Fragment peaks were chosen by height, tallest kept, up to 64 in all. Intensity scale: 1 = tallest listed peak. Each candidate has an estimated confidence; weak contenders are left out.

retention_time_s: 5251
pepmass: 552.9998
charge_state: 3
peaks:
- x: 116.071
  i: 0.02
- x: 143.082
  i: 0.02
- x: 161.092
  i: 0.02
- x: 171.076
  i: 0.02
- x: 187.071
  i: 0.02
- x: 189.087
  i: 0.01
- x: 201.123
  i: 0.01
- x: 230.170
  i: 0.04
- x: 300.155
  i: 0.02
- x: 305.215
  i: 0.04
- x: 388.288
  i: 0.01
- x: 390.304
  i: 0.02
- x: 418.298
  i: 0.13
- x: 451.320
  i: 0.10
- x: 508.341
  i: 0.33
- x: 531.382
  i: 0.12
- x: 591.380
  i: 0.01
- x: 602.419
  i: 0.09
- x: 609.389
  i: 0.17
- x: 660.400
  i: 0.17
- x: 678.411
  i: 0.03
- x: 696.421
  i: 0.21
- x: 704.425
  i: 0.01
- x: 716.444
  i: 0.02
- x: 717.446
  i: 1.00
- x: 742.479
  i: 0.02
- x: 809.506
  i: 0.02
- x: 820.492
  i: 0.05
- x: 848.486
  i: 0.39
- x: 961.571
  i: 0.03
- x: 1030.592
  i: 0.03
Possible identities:
  [+304.2071]-LLADMLSTGK[+304.2071] | 99%
Modified residues: a TMTpro tag on the N-terminus and a TMTpro tag on K10
Chemical formula: C61[13C]14H131N13[15N]4O21S
Theoretical neutral mass: 1655.9777 Da
Intensity explained: 90%
Measured neutral mass: 1655.978 Da
Residues whose order the peaks leave open: none
Annotated peaks: 451.320: y1 | 508.341: y2 | 609.389: y3 | 696.421: y4 | 809.506: y5 | 418.298: b1 | 531.382: b2 | 602.419: b3 | 717.446: b4 | 848.486: b5 | 961.571: b6 | 591.380: y3-H2O | 678.411: y4-H2O | 1030.592: b7-H2O | 390.304: a1 | 820.492: a5 | 161.092: int(ST-CO) | 171.076: int(ST-H2O) | 187.071: int(AD) | 189.087: int(ST) | 201.123: int(LS) | 300.155: int(LAD) | 305.215: whole tag

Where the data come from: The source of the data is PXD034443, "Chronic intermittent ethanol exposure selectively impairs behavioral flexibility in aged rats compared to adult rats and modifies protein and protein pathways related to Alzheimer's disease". This sample is of Rattus norvegicus origin. Proteolytic enzyme: trypsin. Recorded on Q Exactive HF.